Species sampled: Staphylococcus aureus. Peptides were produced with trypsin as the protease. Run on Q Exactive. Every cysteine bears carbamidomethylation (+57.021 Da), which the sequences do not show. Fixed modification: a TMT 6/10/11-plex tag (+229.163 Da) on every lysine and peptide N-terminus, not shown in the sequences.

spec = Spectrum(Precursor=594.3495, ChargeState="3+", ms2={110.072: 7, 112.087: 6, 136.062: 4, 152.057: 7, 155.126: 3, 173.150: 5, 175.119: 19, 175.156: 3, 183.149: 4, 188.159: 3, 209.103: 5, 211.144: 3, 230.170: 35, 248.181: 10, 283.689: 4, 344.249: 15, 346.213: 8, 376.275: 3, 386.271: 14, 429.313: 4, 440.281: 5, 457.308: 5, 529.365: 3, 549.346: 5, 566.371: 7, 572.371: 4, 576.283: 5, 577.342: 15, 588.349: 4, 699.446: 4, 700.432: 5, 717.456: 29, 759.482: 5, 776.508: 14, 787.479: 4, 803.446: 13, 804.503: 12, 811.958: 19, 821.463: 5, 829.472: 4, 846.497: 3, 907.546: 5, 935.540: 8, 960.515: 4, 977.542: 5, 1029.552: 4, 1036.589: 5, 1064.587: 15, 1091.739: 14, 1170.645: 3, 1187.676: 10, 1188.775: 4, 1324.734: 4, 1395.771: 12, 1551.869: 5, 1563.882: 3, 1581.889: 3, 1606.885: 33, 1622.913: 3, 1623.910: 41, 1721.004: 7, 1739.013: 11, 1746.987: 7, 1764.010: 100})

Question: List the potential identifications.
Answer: RAHPLMEQGKR (prob. 99%)

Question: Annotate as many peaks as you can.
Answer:
175.119  y(1)+
717.456  y(4)+
846.497  y(5)+
977.542  y(6)+
1187.676  y(8)+
1324.734  y(9)+
1395.771  y(10)+
386.271  b(1)+
457.308  b(2)+
346.213  b(4)++
804.503  b(5)+
935.540  b(6)+
1064.587  b(7)+
572.371  y(3)-NH3+
699.446  y(4)-H2O+
700.432  y(4)-NH3+
829.472  y(5)-NH3+
960.515  y(6)-NH3+
1170.645  y(8)-NH3+
440.281  b(2)-NH3+
577.342  b(3)-NH3+
787.479  b(5)-NH3+
429.313  a(2)+
566.371  a(3)+
776.508  a(5)+
907.546  a(6)+
1036.589  a(7)+
588.349  parent-H2O+++
110.072  immonium H
112.087  immonium R-NH3
230.170  intact tag

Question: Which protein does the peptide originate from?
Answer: Nucleotide-binding protein SAV0765 (SAV0765, P67108), residues 115 to 125.